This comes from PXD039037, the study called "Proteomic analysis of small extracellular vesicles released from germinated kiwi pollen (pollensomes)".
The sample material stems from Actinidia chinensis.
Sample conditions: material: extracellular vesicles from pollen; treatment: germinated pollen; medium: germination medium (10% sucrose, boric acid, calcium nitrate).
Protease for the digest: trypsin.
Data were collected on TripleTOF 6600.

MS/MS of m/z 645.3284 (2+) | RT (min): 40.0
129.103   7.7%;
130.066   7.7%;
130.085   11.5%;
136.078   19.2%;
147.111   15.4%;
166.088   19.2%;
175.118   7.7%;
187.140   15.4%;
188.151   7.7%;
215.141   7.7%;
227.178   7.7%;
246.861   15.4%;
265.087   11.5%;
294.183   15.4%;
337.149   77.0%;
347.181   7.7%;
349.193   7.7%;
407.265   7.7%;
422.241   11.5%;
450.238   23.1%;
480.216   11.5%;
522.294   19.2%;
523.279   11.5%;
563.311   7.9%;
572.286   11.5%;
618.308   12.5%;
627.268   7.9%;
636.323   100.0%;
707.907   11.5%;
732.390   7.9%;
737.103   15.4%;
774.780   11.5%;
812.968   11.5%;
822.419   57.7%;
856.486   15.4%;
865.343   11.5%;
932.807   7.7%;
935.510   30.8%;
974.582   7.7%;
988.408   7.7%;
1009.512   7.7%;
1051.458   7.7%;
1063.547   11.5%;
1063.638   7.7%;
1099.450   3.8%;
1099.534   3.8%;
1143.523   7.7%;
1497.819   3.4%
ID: EPQLWNDIFK (99%)
Elemental formula: C61H88N14O17; Precursor error: -2.3 ppm; Cleavages seen: 8 of 9; Residues whose order the peaks leave open: E1-P2
Peak annotations: 129.10 [y1-H2O]; 130.09 [y1-NH3]; 147.11 [y1]; 294.18 [y2]; 337.15 [b3-H2O]; 407.27 [y3]; 450.24 [b4-H2O]; 522.29 [y4]; 523.28 [y8-H2O++]; 572.29 [y9-NH3++]; 636.32 [y5]; 822.42 [y6]; 935.51 [y7]; 1063.55 [y8]